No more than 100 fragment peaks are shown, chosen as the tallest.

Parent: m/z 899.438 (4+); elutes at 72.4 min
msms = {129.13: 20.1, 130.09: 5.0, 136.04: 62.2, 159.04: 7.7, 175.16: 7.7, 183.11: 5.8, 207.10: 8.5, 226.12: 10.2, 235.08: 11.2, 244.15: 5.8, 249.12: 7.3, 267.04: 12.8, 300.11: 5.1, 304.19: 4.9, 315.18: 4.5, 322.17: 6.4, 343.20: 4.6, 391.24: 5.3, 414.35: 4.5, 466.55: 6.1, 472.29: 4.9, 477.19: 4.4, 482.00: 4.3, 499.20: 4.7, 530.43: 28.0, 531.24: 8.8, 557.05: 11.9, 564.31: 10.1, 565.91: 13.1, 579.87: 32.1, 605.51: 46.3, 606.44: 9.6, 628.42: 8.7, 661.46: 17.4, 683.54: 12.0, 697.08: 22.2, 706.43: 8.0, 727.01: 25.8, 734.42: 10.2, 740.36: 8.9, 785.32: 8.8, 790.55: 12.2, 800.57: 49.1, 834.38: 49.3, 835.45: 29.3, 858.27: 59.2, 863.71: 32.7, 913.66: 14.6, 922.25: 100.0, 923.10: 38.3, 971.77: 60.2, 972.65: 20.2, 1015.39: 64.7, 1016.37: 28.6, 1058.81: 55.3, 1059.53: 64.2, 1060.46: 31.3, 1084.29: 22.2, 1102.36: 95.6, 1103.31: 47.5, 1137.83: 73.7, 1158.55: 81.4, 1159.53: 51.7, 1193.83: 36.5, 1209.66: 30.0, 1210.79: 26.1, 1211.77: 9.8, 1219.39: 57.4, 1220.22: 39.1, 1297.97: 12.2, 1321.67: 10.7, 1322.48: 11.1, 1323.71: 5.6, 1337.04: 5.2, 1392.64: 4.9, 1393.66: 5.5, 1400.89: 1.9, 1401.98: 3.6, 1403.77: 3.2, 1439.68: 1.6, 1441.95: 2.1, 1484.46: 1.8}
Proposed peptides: {"(pyro)-QSPWHSQPAGVYASSSVQDFSRPPPQLLSTSNR": "99%"}
Modified residues: cyclisation to pyroglutamate on the N-terminus
Bonds covered: 17 of 32
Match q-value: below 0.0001
Species: Mus musculus
Measured neutral mass: 3593.723 Da
Order not fixed by the main ion series: Q1-Q7, P8-G10, Q18-D19, P24-Q26, T30-N32
Matched peaks: 136.04 Y immonium, 159.04 W immonium, 175.16 y1, 477.19 y4, 530.43 b10++, 557.05 y10++, 564.31 y5, 579.87 b11++, 605.51 y11++, 661.46 b12++, 683.54 y12++, 697.08 b13++, 706.43 b6 or y19+++, 727.01 y13++, 740.36 b14++, 790.55 y7, 800.57 y14++, 834.38 b7, 835.45 b7 M+1, 922.25 y16++, 971.77 y17++, 1015.39 y18++ or y9, 1058.81 y19++, 1059.53 b10, 1060.46 b10 M+1, 1102.36 y20++, 1137.83 y21++, 1158.55 b11, 1159.53 b11 M+1, 1193.83 b22++, 1209.66 y11, 1210.79 y11 M+1, 1219.39 y22++, 1321.67 b12, 1322.48 b12 M+1, 1392.64 b13

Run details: Species: Mus musculus. Experimental condition: strain: TX1072 female embryonic stem cell line or derived clone; material: embryonic stem cell nuclear extract; extract: anti-FLAG immunoprecipitation, on-bead digest. The enzyme used for digestion was trypsin. The instrument in this experiment was Orbitrap Fusion; ions were fragmented by HCD. Expect fragment mass errors of up to 0.5 m/z.